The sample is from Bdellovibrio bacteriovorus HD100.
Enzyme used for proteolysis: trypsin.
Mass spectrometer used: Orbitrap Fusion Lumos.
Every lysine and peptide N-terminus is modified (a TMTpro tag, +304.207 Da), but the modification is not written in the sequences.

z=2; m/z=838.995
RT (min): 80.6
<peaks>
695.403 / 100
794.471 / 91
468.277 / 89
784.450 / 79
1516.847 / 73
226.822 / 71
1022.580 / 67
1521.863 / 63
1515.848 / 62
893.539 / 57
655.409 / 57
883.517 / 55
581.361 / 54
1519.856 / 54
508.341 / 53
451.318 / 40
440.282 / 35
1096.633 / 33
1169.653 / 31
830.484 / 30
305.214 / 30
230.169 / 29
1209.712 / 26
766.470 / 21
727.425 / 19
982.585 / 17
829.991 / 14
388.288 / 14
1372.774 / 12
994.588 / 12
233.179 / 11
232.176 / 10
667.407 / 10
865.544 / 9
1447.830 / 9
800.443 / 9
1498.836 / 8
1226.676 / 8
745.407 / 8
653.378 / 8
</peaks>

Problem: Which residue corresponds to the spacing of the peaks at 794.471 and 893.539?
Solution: The difference is 99.068, which corresponds to valine (V), residue mass 99.068.

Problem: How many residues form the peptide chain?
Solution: It has 9 residues.

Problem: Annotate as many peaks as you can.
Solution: intact tag at 305.21, a(1) at 440.28, y(1) at 451.32, b(1) at 468.28, y(2) at 508.34, b(2) at 581.36, y(3) at 655.41, a(3) at 667.41, b(3) at 695.40, y(4) at 784.45, b(4) at 794.47, prec-H2O++ at 829.99, prec-NH3++ at 830.48, a(5) at 865.54, y(5) at 883.52, b(5) at 893.54, y(6) at 982.59, a(6) at 994.59, b(6) at 1022.58, y(7) at 1096.63, b(7) at 1169.65, y(8) at 1209.71, b(8) at 1226.68

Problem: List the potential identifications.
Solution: YLNVVEFGK (0.99)

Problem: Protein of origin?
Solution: Penicillin-binding protein (Bd0141, Q6MRE6), residues 148 to 156.

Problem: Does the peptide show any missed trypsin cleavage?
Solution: No.

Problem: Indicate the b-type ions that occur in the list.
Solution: b1, b2, b3, b4, b5, b6, b7 and b8.